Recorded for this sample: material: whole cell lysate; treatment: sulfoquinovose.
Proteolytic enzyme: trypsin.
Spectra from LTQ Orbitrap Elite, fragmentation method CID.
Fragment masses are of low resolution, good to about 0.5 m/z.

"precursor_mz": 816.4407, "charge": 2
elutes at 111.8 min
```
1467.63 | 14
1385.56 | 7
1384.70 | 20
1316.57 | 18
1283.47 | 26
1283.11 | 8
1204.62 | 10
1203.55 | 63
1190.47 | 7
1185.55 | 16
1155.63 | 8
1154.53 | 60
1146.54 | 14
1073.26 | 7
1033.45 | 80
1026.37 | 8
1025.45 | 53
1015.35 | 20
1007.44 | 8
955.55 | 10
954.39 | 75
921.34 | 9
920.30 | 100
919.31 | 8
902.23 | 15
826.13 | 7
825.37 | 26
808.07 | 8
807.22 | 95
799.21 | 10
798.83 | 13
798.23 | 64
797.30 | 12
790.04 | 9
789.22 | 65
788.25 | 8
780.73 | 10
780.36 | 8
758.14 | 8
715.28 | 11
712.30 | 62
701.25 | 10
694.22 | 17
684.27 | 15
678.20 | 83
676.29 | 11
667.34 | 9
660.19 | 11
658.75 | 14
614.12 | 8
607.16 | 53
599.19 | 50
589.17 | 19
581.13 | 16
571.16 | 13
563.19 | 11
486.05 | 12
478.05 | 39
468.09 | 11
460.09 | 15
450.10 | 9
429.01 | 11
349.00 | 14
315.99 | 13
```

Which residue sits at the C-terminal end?
Lysine, symbol K.

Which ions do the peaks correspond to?
- 349.00: y_3 +TTK
- 478.05: y_4 +E
- 607.16: y_5 +E
- 678.20: y_6 +A
- 807.22: y_7 +E
- 920.30: y_8 +L
- 1033.45: y_9 +L
- 1146.54: y_10 +L
- 1203.55: y_11 +G
- 1316.57: y_12 +L
- 658.75: y_12^2
- 715.28: y_13^2 +I
- 315.99: b_3 +SDI
- 429.01: b_4 +L
- 486.05: b_5 +G
- 599.19: b_6 +L
- 712.30: b_7 +L
- 825.37: b_8 +L
- 954.39: b_9 +E
- 1025.45: b_10 +A
- 1154.53: b_11 +E
- 1283.47: b_12 +E
- 1384.70: b_13 +T
- 460.09: y_4-H2O
- 589.17: y_5-H2O
- 660.19: y_6-H2O
- 1015.35: y_9-H2O
- 1185.55: y_11-H2O
- 468.09: b_5-H2O
- 581.13: b_6-H2O
- 694.22: b_7-H2O
- 1007.44: b_10-H2O
- 1467.63: b_14-H2O
- 571.16: a_6
- 684.27: a_7
- 808.07: y_7 13C
- 921.34: y_8 13C
- 955.55: b_9 13C
- 1026.37: b_10 13C
- 1155.63: b_11 13C
- 1204.62: y_11 13C
- 1385.56: b_13 13C

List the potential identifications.
SDILGLLLEAEETTK, near certain

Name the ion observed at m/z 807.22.
For m/z 807.22, the assignment is y_7: the last 7 residues (EAEETTK), charge 1+.